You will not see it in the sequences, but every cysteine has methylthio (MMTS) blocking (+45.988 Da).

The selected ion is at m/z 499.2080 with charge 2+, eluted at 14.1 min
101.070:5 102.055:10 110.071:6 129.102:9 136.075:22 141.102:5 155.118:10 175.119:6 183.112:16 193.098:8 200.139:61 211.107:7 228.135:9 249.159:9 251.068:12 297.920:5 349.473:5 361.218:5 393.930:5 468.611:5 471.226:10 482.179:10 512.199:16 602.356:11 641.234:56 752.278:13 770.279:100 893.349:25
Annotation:
175.119: y1 +R
512.199: y4 +SCT
641.234: y5 +E
770.279: y6 +E
228.135: b2 +NL
752.278: y6-H2O
211.107: b2-NH3
200.139: a2
102.055: immonium E
Candidate sequences:
1. NLEESCTR	almost certain, 99%
Theoretical neutral mass: 996.4005 Da; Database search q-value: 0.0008; Source protein: Complement C3 (C3, P01024); Species: Homo sapiens; Cleavage: one end was not made by the enzyme

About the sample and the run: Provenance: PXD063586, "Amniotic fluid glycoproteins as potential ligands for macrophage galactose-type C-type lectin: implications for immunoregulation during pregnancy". The sample was taken from Homo sapiens. Protease used: trypsin. Instrument of acquisition: Orbitrap Exploris 480.